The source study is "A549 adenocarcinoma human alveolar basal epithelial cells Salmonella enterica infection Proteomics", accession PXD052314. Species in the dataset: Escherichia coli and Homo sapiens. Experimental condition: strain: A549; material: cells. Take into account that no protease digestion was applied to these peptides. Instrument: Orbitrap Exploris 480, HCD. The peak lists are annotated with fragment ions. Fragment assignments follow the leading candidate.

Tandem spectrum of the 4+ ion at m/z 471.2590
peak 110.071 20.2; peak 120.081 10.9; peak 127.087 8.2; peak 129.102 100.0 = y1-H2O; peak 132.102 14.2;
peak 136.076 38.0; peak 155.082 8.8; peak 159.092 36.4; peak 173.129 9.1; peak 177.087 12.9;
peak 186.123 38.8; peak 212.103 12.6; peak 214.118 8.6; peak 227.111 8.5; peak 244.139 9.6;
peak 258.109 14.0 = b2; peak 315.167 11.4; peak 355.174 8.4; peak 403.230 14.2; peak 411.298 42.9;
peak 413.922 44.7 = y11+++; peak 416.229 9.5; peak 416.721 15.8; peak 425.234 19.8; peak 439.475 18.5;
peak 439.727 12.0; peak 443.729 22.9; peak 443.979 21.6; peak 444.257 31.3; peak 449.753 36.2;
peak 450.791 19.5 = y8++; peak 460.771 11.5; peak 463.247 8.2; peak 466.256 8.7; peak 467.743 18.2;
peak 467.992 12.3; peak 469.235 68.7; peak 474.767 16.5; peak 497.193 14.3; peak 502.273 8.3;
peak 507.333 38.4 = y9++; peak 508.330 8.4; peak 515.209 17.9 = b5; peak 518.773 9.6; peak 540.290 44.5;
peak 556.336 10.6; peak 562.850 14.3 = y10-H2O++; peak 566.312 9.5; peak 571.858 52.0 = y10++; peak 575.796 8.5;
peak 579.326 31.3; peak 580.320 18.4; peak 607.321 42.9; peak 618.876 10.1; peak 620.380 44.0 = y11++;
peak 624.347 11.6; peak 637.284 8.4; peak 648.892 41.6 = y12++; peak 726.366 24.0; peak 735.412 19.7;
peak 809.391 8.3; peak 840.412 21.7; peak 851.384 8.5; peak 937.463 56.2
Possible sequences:
* QEAEGAGPELGLRVARTK (90%)
Modified residues: none; Calculated mass: 1881.0068 Da; Matched intensity: 27%; Bonds covered: 7 of 17; Protein match: Aldehyde dehydrogenase family 16 member A1 (ALDH16A1, Q8IZ83); Neutral mass: 1881.007 Da; Order taken from the database: Q1-E2, A3-G5, G11-K18